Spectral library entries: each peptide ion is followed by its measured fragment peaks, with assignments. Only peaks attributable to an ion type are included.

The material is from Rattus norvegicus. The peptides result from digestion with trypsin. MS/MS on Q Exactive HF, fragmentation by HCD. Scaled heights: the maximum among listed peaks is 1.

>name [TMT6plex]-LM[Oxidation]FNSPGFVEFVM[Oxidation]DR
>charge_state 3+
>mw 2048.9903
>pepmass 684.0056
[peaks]
120.081 1.000 <immonium F>, 175.119 0.233 <y1>, 230.171 0.325 <intact tag>, 343.255 0.125 <b1>, 437.182 0.039 <y3>
536.249 0.046 <y4>, 619.323 0.086 <y5-CH4SO>, 687.404 0.066 <b4-CH4SO>, 748.361 0.155 <y6-CH4SO>, 751.401 0.092 <b4>
812.360 0.139 <y6>, 820.422 0.047 <b5-H2O>, 838.431 0.164 <b5>, 911.430 0.079 <y7>, 992.514 0.100 <b7>
Estimated probability: 0.99

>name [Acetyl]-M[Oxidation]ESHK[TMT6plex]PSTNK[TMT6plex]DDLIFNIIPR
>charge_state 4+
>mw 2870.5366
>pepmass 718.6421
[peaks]
102.055 0.091 <immonium E>, 110.072 0.462 <immonium H>, 120.081 0.244 <immonium F>, 175.119 0.111 <y1>, 190.053 0.242 <b1>
230.171 0.888 <intact tag>, 255.147 0.057 <y2-NH3>, 272.172 0.101 <y2>, 385.257 0.061 <y3>, 450.727 0.532 <b5++>
479.190 0.088 <b4-CH4SO>, 515.191 0.085 <a4>, 525.177 0.079 <b4-H2O>, 543.187 0.112 <b4>, 612.388 0.151 <y5>
629.654 0.066 <b12+++>, 667.335 0.055 <b13+++>, 702.646 0.115 <precursor-CH4SO++++>, 702.891 0.181 <precursor-CH4SO++++ iso1>, 703.145 0.141 <precursor-CH4SO++++ iso2>
759.453 0.219 <y6>, 777.128 0.273 <y16+++>, 822.816 0.090 <y17+++>, 836.444 0.054 <b5-CH4SO>, 843.997 0.063 <y12++>
851.827 0.071 <y18+++>, 872.529 0.070 <y7>, 894.521 0.068 <y13++>, 894.843 0.089 <y19+++>, 938.043 0.062 <y14++>
978.050 0.079 <y15-NH3++>, 985.630 0.125 <y8>, 986.560 1.000 <y15++>, 1100.643 0.054 <y9>
Estimated probability: 0.99